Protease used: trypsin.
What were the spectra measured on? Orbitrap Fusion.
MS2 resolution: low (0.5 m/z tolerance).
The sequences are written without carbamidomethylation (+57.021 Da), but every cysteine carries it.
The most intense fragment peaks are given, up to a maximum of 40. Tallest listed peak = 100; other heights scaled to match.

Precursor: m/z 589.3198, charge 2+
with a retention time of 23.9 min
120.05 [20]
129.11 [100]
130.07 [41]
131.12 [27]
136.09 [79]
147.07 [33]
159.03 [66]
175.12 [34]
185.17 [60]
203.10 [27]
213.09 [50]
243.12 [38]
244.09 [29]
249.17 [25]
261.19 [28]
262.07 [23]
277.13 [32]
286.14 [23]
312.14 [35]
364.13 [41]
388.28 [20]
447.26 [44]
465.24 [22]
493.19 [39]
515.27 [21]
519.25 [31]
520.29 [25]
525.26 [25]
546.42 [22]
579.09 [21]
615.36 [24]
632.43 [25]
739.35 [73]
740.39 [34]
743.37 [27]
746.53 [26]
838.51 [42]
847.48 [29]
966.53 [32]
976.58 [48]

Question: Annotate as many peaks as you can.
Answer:
y(1) +K	147.07
y(5)	519.25
y(6) +L	632.43
b(2) +TT	203.10
b(5) +ETI	546.42
b(7) +LS	746.53
y(1)-18	129.11
y(6)-17	615.36
b(2)-18	185.17
a(2)	175.12

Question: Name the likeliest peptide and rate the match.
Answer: TTETILSGIDK 99%

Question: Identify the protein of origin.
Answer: indole-3-glycerol-phosphate synthase (Nmar_0914, A9A299), residues 198 to 208.

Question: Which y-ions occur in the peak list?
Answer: y1, y5 and y6.